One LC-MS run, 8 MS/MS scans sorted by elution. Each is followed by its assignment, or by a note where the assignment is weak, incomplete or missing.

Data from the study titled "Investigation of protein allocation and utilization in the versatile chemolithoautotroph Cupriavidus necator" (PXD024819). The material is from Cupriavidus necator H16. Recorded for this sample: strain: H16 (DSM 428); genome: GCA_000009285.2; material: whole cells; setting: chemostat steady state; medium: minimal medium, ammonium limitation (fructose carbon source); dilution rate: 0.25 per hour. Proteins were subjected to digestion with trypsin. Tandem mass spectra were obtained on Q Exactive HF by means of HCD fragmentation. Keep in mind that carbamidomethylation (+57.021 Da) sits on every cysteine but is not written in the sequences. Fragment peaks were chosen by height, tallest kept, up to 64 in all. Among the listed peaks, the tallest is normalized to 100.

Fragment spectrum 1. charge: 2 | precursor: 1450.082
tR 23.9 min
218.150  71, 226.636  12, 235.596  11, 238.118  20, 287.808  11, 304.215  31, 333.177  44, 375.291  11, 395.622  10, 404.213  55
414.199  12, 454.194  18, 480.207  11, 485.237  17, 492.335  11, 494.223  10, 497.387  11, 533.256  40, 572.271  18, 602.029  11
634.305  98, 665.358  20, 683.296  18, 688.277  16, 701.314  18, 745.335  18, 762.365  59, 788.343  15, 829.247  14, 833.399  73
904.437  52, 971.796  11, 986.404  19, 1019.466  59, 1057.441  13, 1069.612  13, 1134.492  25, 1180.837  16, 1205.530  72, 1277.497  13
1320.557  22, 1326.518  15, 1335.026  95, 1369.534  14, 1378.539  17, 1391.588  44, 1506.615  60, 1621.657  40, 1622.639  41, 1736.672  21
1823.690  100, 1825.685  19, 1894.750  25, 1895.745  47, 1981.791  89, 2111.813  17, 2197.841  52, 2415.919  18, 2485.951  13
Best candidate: AASPSASESESASDDDADADDAAQTEADAK via the M+1 peak - confident, 99%
Chemical formula: C111H172N32O59
Theoretical neutral mass: 2897.1442 Da
Backbone bonds with an ion: 26 of 29
Neutral mass: 2898.149 Da (M+1 peak)
Interpreted peaks: {"y2": 218.150, "y3": 333.177, "y4": 404.213, "y5": 533.256, "y6": 634.305, "y7": 762.365, "y8": 833.399, "y9": 904.437, "y10": 1019.466, "y11": 1134.492, "y12": 1205.530, "y13": 1320.557, "y14": 1391.588, "y15": 1506.615, "y16": 1621.657, "y17": 1736.672, "y18": 1823.690, "y19": 1894.750, "y20": 1981.791, "y22": 2197.841, "y27²⁺": 1335.026, "y28²⁺": 1378.539, "b5": 414.199, "b6": 485.237, "b7": 572.271, "b8": 701.314, "b9": 788.343, "y7-NH3": 745.335, "y27-NH3²⁺": 1326.518, "y28-H2O²⁺": 1369.534, "b8-H2O": 683.296, "b11-H2O": 986.404, "b12-H2O": 1057.441, "y19+i": 1895.745}

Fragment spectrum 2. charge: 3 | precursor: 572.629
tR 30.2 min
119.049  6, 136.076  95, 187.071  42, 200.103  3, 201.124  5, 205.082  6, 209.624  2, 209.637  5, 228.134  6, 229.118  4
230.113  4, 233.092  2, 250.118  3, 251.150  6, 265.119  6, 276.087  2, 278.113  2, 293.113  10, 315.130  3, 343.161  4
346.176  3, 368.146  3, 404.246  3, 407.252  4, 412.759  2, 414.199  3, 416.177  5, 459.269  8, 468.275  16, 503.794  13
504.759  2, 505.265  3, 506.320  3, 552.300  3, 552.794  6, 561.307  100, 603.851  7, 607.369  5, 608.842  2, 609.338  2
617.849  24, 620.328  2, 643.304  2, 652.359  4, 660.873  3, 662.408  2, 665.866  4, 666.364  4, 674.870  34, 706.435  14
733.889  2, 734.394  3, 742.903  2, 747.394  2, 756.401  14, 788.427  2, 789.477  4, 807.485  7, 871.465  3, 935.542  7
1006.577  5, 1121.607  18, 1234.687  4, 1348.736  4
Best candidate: LHRVTVTQADLNYEG - confident, 99%
Chemical formula: C74H118N22O25
Theoretical neutral mass: 1714.8638 Da
Backbone bonds with an ion: 12 of 14
Neutral mass: 1714.865 Da
Interpreted peaks: {"y2": 205.082, "y3": 368.146, "b2": 251.150, "b3": 407.252, "b4": 506.320, "b5": 607.369, "b6": 706.435, "b7": 807.485, "b7²⁺": 404.246, "b8": 935.542, "b8²⁺": 468.275, "b9": 1006.577, "b9²⁺": 503.794, "b10": 1121.607, "b10²⁺": 561.307, "b11": 1234.687, "b11²⁺": 617.849, "b12": 1348.736, "b12²⁺": 674.870, "b13²⁺": 756.401, "y2-H2O": 187.071, "b7-H2O": 789.477, "b8-H2O²⁺": 459.269, "b10-H2O²⁺": 552.300, "b10-NH3²⁺": 552.794, "b11-H2O²⁺": 608.842, "b11-NH3²⁺": 609.338, "b12-H2O²⁺": 665.866, "b12-NH3²⁺": 666.364, "b13-H2O²⁺": 747.394, "internal QA": 200.103, "internal VT": 201.124, "internal LN": 228.134, "internal DL": 229.118, "internal TQ": 230.113, "internal NY-CO": 250.118, "internal YE-CO": 265.119, "internal NY": 278.113, "internal YE": 293.113, "internal QAD": 315.130, "internal DLN": 343.161, "internal ADLN": 414.199, "internal TQAD": 416.177, "immonium Y": 136.076}

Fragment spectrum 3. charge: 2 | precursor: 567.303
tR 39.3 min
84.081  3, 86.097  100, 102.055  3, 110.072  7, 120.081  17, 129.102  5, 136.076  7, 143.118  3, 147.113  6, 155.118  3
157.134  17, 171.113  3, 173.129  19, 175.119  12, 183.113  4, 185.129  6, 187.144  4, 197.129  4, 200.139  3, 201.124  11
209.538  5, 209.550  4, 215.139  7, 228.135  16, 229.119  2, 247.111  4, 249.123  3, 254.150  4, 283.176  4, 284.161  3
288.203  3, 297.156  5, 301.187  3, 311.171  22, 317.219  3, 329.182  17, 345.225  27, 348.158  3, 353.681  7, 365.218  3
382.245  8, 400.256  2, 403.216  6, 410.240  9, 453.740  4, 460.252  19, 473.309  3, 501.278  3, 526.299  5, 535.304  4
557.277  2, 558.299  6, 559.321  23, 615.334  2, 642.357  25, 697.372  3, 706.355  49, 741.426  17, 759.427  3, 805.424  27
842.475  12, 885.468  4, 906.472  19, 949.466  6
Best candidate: GGLTVM[Oxidation]VN[Deamidated]GIR - confident, 99%
Chemical formula: C47H84N14O16S
Theoretical neutral mass: 1132.5910 Da
Backbone bonds with an ion: 8 of 10
Neutral mass: 1132.591 Da
Interpreted peaks: {"y1": 175.119, "y2": 288.203, "y3": 345.225, "y4": 460.252, "y5": 559.321, "y6": 706.355, "y6²⁺": 353.681, "y7": 805.424, "y7²⁺": 403.216, "y8": 906.472, "y8²⁺": 453.740, "b3": 228.135, "b4": 329.182, "y6-CH4SO": 642.357, "y7-CH4SO": 741.426, "y8-CH4SO": 842.475, "y9-H2O²⁺": 501.278, "b4-H2O": 311.171, "b5-H2O": 410.240, "b6-H2O": 557.277, "a3": 200.139, "a4": 301.187, "p-CH4SO²⁺": 535.304, "p-H2O²⁺": 558.299, "internal GL-CO": 143.118, "internal GL": 171.113, "internal TV-CO": 173.129, "internal TV-H2O": 183.113, "internal LT-CO": 187.144, "internal LT-H2O": 197.129, "internal TV": 201.124, "internal LT": 215.139, "internal VM[Oxidation]": 247.111, "internal TVM[Oxidation]": 348.158, "immonium L/I": 86.097}

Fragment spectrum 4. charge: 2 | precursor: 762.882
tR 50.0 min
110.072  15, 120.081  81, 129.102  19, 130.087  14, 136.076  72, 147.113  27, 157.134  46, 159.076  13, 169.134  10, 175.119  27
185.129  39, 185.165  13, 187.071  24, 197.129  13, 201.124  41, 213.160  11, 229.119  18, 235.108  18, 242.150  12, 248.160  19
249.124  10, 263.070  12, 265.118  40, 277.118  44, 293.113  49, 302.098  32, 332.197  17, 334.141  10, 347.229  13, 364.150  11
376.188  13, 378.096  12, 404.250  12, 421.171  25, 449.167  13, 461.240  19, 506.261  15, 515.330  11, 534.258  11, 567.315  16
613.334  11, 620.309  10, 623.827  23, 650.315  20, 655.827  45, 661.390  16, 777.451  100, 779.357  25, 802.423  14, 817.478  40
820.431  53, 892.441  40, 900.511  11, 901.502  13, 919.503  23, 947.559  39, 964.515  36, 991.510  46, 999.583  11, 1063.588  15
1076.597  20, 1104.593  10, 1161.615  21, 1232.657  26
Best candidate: YEAGIVLEGW[Dioxidation]EVK - fairly confident, 85%; other - doubtful, 15%
Chemical formula: C70H105N15O23
Theoretical neutral mass: 1523.7508 Da
Backbone bonds with an ion: 8 of 12
Neutral mass: 1523.749 Da
Interpreted peaks: {"y1": 147.113, "y5": 650.315, "y6": 779.357, "y7": 892.441, "y8": 991.510, "y9": 1104.593, "y10": 1161.615, "y11": 1232.657, "b2": 293.113, "b3": 364.150, "b4": 421.171, "b5": 534.258, "y1-H2O": 129.102, "y1-NH3": 130.087, "a2": 265.118, "a5": 506.261, "internal AGI": 242.150, "immonium Y": 136.076}

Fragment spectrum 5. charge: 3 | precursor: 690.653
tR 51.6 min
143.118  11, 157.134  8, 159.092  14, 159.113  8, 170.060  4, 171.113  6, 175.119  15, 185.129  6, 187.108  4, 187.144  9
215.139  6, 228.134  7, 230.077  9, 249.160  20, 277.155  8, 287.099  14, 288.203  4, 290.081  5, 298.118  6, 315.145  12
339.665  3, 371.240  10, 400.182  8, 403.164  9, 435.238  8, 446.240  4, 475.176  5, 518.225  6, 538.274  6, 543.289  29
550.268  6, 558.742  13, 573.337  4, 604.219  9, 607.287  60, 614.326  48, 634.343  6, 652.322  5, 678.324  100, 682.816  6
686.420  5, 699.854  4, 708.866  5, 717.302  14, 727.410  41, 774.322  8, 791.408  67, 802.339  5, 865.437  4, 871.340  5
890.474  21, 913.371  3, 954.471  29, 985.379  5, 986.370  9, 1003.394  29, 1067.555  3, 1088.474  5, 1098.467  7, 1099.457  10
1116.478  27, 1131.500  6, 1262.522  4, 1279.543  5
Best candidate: WQCELGNN[Deamidated]LYIAGDM[Oxidation]LR - leaning, 75%; WQCELGN[Deamidated]NLYIAGDM[Oxidation]LR - doubtful, 25%
Neutral mass: 2068.937 Da
Interpreted peaks, taking the likeliest candidate: {"y1": 175.119, "y2": 288.203, "y3": 435.238, "y4": 550.268, "y5": 607.287, "y6": 678.324, "y6²⁺": 339.665, "y7": 791.408, "y8": 954.471, "y9": 1067.555, "b2": 315.145, "b3": 475.176, "b4": 604.219, "b5": 717.302, "b6": 774.322, "b8": 1003.394, "b9": 1116.478, "b10": 1279.543, "y3-CH4SO": 371.240, "y5-CH4SO": 543.289, "y6-CH4SO": 614.326, "y7-CH4SO": 727.410, "y8-CH4SO": 890.474, "b2-NH3": 298.118, "b7-NH3": 871.340, "b8-H2O": 985.379, "b8-NH3": 986.370, "b9-H2O": 1098.467, "b9-NH3": 1099.457, "b10-NH3": 1262.522, "internal LG-CO": 143.118, "internal IA-CO": 157.134, "internal LG": 171.113, "internal IA": 185.129, "internal NN[Deamidated]": 230.077, "internal LY-CO": 249.160, "internal LY": 277.155, "internal GNN[Deamidated]": 287.099, "internal CE": 290.081, "internal LGNN[Deamidated]": 400.182, "internal CEL": 403.164, "immonium W": 159.092}

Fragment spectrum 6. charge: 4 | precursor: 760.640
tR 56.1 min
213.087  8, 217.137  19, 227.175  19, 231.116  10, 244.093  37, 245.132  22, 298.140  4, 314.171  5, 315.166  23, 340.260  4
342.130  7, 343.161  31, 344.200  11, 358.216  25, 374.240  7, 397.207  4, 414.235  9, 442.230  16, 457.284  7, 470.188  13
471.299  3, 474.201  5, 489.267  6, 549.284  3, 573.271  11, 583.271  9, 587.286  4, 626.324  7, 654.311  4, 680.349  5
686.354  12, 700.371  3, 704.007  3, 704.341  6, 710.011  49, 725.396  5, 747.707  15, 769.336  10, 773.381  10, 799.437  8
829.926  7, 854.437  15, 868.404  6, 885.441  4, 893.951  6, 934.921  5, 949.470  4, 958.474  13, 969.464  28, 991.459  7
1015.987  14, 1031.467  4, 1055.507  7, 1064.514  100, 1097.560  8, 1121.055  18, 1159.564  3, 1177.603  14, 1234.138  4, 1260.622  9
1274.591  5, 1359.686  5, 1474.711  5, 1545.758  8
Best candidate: GADVVMILLPDEQIADVYKN[Deamidated]EVHDNIK - confident, 99%
Chemical formula: C134H215N33O45S
Theoretical neutral mass: 3038.5271 Da
Backbone bonds with an ion: 22 of 26
Neutral mass: 3038.531 Da
Interpreted peaks: {"y3": 374.240, "y4": 489.267, "y5": 626.324, "y6": 725.396, "y7": 854.437, "y8": 969.464, "y9": 1097.560, "y9²⁺": 549.284, "y10": 1260.622, "y11": 1359.686, "y11²⁺": 680.349, "y12": 1474.711, "y13": 1545.758, "y13²⁺": 773.381, "y14²⁺": 829.926, "y15²⁺": 893.951, "y16²⁺": 958.474, "y17²⁺": 1015.987, "y18²⁺": 1064.514, "y18³⁺": 710.011, "y19²⁺": 1121.055, "y19³⁺": 747.707, "y20²⁺": 1177.603, "y21²⁺": 1234.138, "b3": 244.093, "b4": 343.161, "b5": 442.230, "b6": 573.271, "b7": 686.354, "b8": 799.437, "y15-NH3²⁺": 885.441, "y16-H2O²⁺": 949.470, "y18-H2O²⁺": 1055.507, "a4": 315.166, "a5": 414.235, "internal PD": 213.087, "internal MI-CO": 217.137, "internal IL": 227.175, "internal VM": 231.116, "internal MI": 245.132, "internal DVV": 314.171, "internal ILL": 340.260, "internal PDE": 342.130, "internal VMI": 344.200, "internal MIL": 358.216, "internal VMIL": 457.284, "internal PDEQ": 470.188, "internal MILL": 471.299, "internal PDEQI": 583.271, "internal PDEQIA": 654.311}

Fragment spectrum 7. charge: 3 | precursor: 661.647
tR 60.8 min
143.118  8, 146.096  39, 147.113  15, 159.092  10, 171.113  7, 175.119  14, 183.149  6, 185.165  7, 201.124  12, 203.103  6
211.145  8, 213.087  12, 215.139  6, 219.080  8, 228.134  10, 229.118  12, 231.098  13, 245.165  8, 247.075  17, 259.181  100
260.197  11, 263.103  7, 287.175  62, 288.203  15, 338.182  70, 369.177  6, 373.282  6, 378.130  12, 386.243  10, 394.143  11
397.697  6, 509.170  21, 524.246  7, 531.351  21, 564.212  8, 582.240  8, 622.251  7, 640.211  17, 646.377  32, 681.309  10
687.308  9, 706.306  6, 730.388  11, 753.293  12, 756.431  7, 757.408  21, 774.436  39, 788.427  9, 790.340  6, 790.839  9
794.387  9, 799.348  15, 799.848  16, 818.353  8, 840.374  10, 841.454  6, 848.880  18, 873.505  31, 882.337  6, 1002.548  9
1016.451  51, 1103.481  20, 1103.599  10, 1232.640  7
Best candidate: [Delta:H(2)C(2)]-LFVWGNHSPTMYADYR - fairly confident, 85%; other - doubtful, 15%
Theoretical neutral mass: 1981.9145 Da
Backbone bonds with an ion: 10 of 15
Neutral mass: 1981.919 Da
Interpreted peaks: {"y1": 175.119, "y2": 338.182, "y4": 524.246, "y5": 687.308, "y6": 818.353, "y8": 1016.451, "y9": 1103.481, "y12²⁺": 706.306, "y13²⁺": 799.348, "y14²⁺": 848.880, "b2": 287.175, "b3": 386.243, "y13-H2O²⁺": 790.340, "y13-NH3²⁺": 790.839, "y14-NH3²⁺": 840.374, "a2": 259.181, "immonium W": 159.092, "y13²⁺+i": 799.848}

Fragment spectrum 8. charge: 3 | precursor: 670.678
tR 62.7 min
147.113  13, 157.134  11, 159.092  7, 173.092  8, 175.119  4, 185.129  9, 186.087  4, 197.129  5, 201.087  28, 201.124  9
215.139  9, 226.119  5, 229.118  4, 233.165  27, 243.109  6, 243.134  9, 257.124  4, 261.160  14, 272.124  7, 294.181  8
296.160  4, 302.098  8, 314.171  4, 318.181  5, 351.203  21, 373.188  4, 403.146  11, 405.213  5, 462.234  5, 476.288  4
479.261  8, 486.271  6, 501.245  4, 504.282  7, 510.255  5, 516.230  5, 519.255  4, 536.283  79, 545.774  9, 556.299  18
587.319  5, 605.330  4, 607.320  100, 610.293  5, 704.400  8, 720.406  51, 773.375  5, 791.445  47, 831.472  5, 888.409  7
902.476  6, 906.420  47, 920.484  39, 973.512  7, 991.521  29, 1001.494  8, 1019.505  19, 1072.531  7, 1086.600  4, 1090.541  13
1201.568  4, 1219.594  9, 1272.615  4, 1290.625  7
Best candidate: LFGSVTN[Deamidated]ADIAEALAGQGFK - fairly confident, 95%
Chemical formula: C90H140N22O30
Theoretical neutral mass: 2009.0106 Da
Backbone bonds with an ion: 16 of 19
Neutral mass: 2009.012 Da
Interpreted peaks: {"y1": 147.113, "y2": 294.181, "y3": 351.203, "y4": 479.261, "y5": 536.283, "y6": 607.320, "y7": 720.406, "y8": 791.445, "y9": 920.484, "y10": 991.521, "b2": 261.160, "b3": 318.181, "b4": 405.213, "b5": 504.282, "b6": 605.330, "b9": 906.420, "b10": 1019.505, "b11": 1090.541, "b12": 1219.594, "b13": 1290.625, "y4-NH3": 462.234, "y5-NH3": 519.255, "y9-H2O": 902.476, "y10-H2O": 973.512, "y11-H2O": 1086.600, "b5-H2O": 486.271, "b6-H2O": 587.319, "b9-H2O": 888.409, "b10-H2O": 1001.494, "b11-H2O": 1072.531, "b12-H2O": 1201.568, "b13-H2O": 1272.615, "a2": 233.165, "a5": 476.288, "internal IA-CO": 157.134, "internal AE-CO": 173.092, "internal IA": 185.129, "internal GQ": 186.087, "internal AE": 201.087, "internal VT": 201.124, "internal DI": 229.118, "internal GQG": 243.109, "internal AGQ": 257.124, "internal AEA": 272.124, "internal IAE-H2O": 296.160, "internal N[Deamidated]AD": 302.098, "internal IAE": 314.171, "internal TN[Deamidated]AD": 403.146}